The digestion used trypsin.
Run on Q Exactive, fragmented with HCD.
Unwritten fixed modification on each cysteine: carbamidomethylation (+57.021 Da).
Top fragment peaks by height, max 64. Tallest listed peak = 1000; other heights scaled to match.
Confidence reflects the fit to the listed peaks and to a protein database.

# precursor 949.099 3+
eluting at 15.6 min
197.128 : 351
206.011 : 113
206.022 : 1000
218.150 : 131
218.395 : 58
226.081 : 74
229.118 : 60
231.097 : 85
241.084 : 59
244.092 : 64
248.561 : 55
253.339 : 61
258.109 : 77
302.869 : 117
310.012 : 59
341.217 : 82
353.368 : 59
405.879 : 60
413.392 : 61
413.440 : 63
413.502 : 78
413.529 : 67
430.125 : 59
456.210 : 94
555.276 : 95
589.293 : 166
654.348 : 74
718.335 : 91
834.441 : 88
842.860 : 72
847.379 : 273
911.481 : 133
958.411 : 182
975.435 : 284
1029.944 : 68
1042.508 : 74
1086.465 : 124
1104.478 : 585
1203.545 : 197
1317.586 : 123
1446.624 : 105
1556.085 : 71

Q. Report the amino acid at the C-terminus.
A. K, lysine.

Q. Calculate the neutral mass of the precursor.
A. Take the m/z, subtract 1.00728, multiply what remains by 3, and you get 2844.275 Da.

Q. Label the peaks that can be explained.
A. 218.150 = y2 | 589.293 = y5 | 718.335 = y6 | 847.379 = y7 | 975.435 = y8 | 1104.478 = y9 | 1203.545 = y10 | 1317.586 = y11 | 1446.624 = y12 | 197.128 = b2 | 555.276 = b6 | 654.348 = b7 | 911.481 = b9 | 958.411 = y8-NH3 | 1086.465 = y9-H2O | 226.081 = internal EN-H2O | 229.118 = internal VE | 231.097 = internal ET | 244.092 = internal EN | 258.109 = internal EQ | 456.210 = internal PVSGD

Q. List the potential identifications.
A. VPVSGDVKEETEEENVEQEENQEAK (confident, 99%)

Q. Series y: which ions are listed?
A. y2, y5, y6, y7, y8, y9, y10, y11 and y12.

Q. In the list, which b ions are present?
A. b2, b6, b7 and b9.

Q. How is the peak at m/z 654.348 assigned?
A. Identity of m/z 654.348: b7 - the first 7 residues (VPVSGDV), charge 1+.

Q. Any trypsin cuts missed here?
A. 1 missed: after K8.